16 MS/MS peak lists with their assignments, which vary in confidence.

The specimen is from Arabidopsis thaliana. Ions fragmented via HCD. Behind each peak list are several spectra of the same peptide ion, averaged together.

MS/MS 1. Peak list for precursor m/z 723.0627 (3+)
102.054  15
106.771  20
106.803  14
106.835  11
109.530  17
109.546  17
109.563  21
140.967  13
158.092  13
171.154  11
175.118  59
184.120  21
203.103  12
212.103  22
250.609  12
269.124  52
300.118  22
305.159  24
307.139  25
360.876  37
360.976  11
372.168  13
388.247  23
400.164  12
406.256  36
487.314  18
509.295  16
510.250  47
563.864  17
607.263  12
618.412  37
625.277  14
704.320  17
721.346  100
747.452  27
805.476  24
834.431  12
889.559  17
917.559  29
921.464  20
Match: (+304.21)-TVIEGLVTESLPNGMFR
P(correct): 0.99
Lower-ranked matches: none
Assignments:
175.118  y1
510.250  y4
721.346  y6
834.431  y7
921.464  y8
406.256  b1
618.412  b3
747.452  b4
917.559  b6
158.092  y1-NH3
305.159  y2-NH3
607.263  y5-NH3
704.320  y6-NH3
487.314  b2-H2O
889.559  a6
212.103  internal-PN
269.124  internal-PNG
400.164  internal-PNGM
102.054  E immonium

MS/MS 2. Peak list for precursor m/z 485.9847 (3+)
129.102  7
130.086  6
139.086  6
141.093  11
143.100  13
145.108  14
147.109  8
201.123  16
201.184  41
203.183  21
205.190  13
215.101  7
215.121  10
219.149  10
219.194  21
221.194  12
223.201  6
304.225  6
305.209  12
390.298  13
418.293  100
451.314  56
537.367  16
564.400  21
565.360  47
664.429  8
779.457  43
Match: (+304.21)-LFVDILK(+304.21)
P(correct): 0.99
Lower-ranked matches: none
Assignments:
451.314  y1
564.400  y2
418.293  b1
565.360  b2
664.429  b3
779.457  b4
390.298  a1
537.367  a2
215.101  internal-VD
305.209  cleaved tag

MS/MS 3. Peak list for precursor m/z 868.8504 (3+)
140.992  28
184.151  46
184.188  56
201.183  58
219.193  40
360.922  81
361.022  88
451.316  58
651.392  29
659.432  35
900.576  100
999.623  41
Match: (+304.21)-IGLAGLAVMGQNLALNIAEK(+304.21)
P(correct): 0.90
Lower-ranked matches: none
Assignments:
451.316  y1
651.392  y3
659.432  b4
900.576  b7

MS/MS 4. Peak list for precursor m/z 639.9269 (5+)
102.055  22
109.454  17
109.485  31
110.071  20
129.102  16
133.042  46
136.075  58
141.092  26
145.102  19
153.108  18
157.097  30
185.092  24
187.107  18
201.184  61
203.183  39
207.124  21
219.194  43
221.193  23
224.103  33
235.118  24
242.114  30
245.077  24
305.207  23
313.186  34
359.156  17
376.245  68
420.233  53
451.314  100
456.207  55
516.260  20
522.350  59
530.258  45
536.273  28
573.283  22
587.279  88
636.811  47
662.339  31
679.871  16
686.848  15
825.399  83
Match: (+304.21)-N(+0.98)NAGYPHNVVFDEDEIPSGVDVAK(+304.21)
P(correct): 0.85
Lower-ranked matches: (+304.21)-NN(+0.98)AGYPHNVVFDEDEIPSGVDVAK(+304.21), 0.05
The fragments leave the site open.
Assignments (top candidate):
451.314  y1
522.350  y2
420.233  b1
662.339  b4
825.399  b5
530.258  b7^2
587.279  b8^2
636.811  b9^2
516.260  b2-H2O
129.102  internal-GV-CO
157.097  internal-GV
185.092  internal-PS
207.124  internal-PH-CO
224.103  internal-PSG-H2O
235.118  internal-PH
242.114  internal-PSG
245.077  internal-DE
313.186  internal-NVV
359.156  internal-SGVD
456.207  internal-PSGVD
102.055  E immonium
110.071  H immonium
136.075  Y immonium
305.207  cleaved tag

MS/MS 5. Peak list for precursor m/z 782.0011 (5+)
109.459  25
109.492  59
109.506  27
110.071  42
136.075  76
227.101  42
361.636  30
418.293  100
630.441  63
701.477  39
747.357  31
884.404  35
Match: (+304.21)-LVLASPETATDADYAAILGVIGHEYFHNWTGNR
P(correct): 0.60
Lower-ranked matches: none
Assignments:
747.357  y6
884.404  y7
418.293  b1
630.441  b3
701.477  b4
227.101  internal-PE
110.071  H immonium
136.075  Y immonium

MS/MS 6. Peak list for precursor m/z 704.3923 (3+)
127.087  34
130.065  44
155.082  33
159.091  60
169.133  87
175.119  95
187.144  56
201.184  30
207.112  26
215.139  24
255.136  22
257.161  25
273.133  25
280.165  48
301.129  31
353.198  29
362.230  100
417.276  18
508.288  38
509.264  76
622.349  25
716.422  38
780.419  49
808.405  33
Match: (+304.21)-GM(+15.99)LTGPVTILNWSFVR
P(correct): 0.90
Lower-ranked matches: none
Assignments:
175.119  y1
508.288  y4
808.405  y6
362.230  b1
509.264  b2
622.349  b3
780.419  b5
257.161  y2-NH3
716.422  b5-CH4SO
127.087  internal-GP-CO
155.082  internal-GP
187.144  internal-LT-CO
215.139  internal-LT
273.133  internal-NW-CO
301.129  internal-NW
159.091  W immonium

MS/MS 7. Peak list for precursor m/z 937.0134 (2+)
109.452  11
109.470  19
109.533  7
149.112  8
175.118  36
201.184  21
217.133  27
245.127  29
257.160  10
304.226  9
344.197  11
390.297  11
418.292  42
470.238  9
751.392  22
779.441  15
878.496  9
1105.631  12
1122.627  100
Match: (+304.21)-IMSDPFVGSLTFVR
P(correct): 0.90
Lower-ranked matches: none
Assignments:
175.118  y1
779.441  y7
878.496  y8
1122.627  y10
418.292  b1
751.392  b4
257.160  y2-NH3
390.297  a1
217.133  internal-PF-CO
245.127  internal-PF
344.197  internal-PFV

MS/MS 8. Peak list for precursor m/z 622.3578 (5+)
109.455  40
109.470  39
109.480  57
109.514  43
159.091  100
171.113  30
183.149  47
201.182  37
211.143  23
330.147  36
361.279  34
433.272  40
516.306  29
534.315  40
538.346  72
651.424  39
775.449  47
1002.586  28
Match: (+304.21)-QTLAGLNPYSIQLVEEWPLISK(+304.21)
P(correct): 0.90
Lower-ranked matches: none
Assignments:
538.346  y2
651.424  y3
433.272  b1
534.315  b2
775.449  b5
1002.586  b7
516.306  b2-H2O
171.113  internal-GL
183.149  internal-PL-CO
211.143  internal-PL
159.091  W immonium

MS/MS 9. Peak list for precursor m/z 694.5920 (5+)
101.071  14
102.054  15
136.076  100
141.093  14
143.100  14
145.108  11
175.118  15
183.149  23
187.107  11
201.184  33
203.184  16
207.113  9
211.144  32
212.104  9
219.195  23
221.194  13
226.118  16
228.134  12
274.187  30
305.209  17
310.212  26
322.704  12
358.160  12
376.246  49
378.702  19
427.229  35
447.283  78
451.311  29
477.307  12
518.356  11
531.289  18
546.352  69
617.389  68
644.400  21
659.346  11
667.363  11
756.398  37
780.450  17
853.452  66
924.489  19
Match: (+304.21)-AAVAYEPNK(+304.21)PLVIEDVQVAPPQAGEVR
P(correct): 0.90
Lower-ranked matches: none
Assignments:
175.118  y1
274.187  y2
531.289  y5
659.346  y6
756.398  y7
378.702  y7^2
853.452  y8
427.229  y8^2
924.489  y9
376.246  b1
447.283  b2
546.352  b3
617.389  b4
780.450  b5
518.356  a3
183.149  internal-PL-CO
211.144  internal-PL
212.104  internal-PN
226.118  internal-PQ
228.134  internal-VQ
310.212  internal-PLV
358.160  internal-IED
644.400  internal-PNK(+304.21)
667.363  internal-PLVIED
101.071  Q immonium
102.054  E immonium
136.076  Y immonium
305.209  cleaved tag

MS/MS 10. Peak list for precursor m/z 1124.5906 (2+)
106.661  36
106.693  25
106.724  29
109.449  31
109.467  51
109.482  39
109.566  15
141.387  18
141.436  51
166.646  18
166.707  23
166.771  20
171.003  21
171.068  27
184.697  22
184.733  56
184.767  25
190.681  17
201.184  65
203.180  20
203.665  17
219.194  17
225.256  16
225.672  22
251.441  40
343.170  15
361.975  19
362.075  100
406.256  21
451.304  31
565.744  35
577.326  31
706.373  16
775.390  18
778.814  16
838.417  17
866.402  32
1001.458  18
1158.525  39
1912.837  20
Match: (+304.21)-TGNEC(+57.02)YELLNDLAK(+304.21)
P(correct): 0.90
Lower-ranked matches: none
Assignments:
451.304  y1
406.256  b1
577.326  b3
706.373  b4
866.402  b5
1158.525  b7
838.417  a5

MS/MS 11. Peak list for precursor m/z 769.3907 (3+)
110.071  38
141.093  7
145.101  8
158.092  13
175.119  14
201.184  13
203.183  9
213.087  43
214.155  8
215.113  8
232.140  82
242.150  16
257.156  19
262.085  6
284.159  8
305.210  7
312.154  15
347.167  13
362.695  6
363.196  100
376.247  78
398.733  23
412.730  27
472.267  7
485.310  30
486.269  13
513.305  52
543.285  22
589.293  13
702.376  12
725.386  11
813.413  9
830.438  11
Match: (+304.21)-AHPDVFNMM(+15.99)LQILEDGR
P(correct): 0.50
Lower-ranked matches: (+304.21)-AHPDVFNM(+15.99)MLQILEDGR, 0.50
The fragments leave the site open.
Assignments (top candidate):
175.119  y1
232.140  y2
347.167  y3
589.293  y5
702.376  y6
830.438  y7
472.267  y8^2
376.247  b1
513.305  b2
257.156  b2^2
725.386  b4
363.196  b4^2
412.730  b5^2
486.269  b6^2
543.285  b7^2
158.092  y1-NH3
215.113  y2-NH3
813.413  y7-NH3
485.310  a2
213.087  internal-PD
214.155  internal-LQ-CO
242.150  internal-LQ
312.154  internal-PDV
110.071  H immonium
305.210  cleaved tag

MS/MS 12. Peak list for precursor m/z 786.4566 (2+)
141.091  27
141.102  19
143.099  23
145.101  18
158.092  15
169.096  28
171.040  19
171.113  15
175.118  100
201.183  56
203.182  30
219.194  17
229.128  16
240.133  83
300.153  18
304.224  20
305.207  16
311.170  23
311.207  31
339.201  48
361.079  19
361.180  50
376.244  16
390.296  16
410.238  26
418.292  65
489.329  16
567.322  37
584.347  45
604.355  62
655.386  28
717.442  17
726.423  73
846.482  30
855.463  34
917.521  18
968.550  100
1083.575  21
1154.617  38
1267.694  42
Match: (+304.21)-LADLEAAPAAVAR
P(correct): 0.99
Lower-ranked matches: none
Assignments:
175.118  y1
584.347  y6
655.386  y7
726.423  y8
855.463  y9
968.550  y10
1083.575  y11
1154.617  y12
418.292  b1
489.329  b2
604.355  b3
717.442  b4
846.482  b5
917.521  b6
158.092  y1-NH3
229.128  y2-NH3
567.322  y6-NH3
390.296  a1
141.102  internal-AP-CO
169.096  internal-AP
171.113  internal-AV
240.133  internal-AAP
300.153  internal-ADL
311.170  internal-AAPA
339.201  internal-PAAV
410.238  internal-PAAVA
305.207  cleaved tag

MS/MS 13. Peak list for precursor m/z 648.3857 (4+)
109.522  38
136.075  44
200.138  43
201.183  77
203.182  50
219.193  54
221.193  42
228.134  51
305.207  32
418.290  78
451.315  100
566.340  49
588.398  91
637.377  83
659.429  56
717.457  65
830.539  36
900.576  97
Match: (+304.21)-IGLAGLAVMGQNLALNIADK(+304.21)
P(correct): 0.90
Lower-ranked matches: none
Assignments:
451.315  y1
566.340  y2
637.377  y3
418.290  b1
588.398  b3
659.429  b4
900.576  b7
200.138  internal-NL-CO
228.134  internal-NL
305.207  cleaved tag

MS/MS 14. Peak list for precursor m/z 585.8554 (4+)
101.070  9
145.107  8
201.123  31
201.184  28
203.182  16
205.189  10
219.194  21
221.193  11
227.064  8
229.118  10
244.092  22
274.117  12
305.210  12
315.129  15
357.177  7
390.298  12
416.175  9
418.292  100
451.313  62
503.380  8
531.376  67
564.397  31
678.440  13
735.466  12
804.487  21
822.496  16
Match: (+304.21)-LIFGSVTAQDLVDIIK(+304.21)
P(correct): 0.90
Lower-ranked matches: none
Assignments:
451.313  y1
564.397  y2
418.292  b1
531.376  b2
678.440  b3
735.466  b4
822.496  b5
804.487  b5-H2O
390.298  a1
503.380  a2
201.123  internal-VT
229.118  internal-DL
244.092  internal-QD
315.129  internal-AQD
357.177  internal-QDL
416.175  internal-TAQD
101.070  Q immonium
305.210  cleaved tag

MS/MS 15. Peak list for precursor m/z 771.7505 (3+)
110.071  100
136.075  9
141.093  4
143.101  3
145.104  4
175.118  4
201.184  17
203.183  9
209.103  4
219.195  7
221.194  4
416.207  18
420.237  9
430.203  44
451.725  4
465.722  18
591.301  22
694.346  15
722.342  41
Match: (+304.21)-DNGMHALIIYDDLSK(+304.21)
P(correct): 0.90
Lower-ranked matches: none
Assignments:
420.237  b1
591.301  b3
722.342  b4
430.203  b5^2
465.722  b6^2
694.346  a4
209.103  internal-HA
110.071  H immonium
136.075  Y immonium

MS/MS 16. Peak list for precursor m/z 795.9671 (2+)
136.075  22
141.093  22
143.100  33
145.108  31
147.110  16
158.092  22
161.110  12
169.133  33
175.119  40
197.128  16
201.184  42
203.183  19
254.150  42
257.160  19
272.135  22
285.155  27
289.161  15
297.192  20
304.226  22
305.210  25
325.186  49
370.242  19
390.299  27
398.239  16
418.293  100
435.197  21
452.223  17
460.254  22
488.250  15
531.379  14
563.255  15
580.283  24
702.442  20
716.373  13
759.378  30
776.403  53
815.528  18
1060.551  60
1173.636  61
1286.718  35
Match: (+304.21)-IIGGGLPVGAYGGR
P(correct): 0.99
Lower-ranked matches: none
Assignments:
175.119  y1
289.161  y3
452.223  y4
580.283  y6
776.403  y8
1060.551  y12
1173.636  y13
418.293  b1
531.379  b2
702.442  b5
815.528  b6
158.092  y1-NH3
272.135  y3-NH3
435.197  y4-NH3
563.255  y6-NH3
759.378  y8-NH3
390.299  a1
169.133  internal-PV-CO
197.128  internal-PV
254.150  internal-PVG
285.155  internal-IGGG
325.186  internal-GGLP
488.250  internal-PVGAY
136.075  Y immonium
305.210  cleaved tag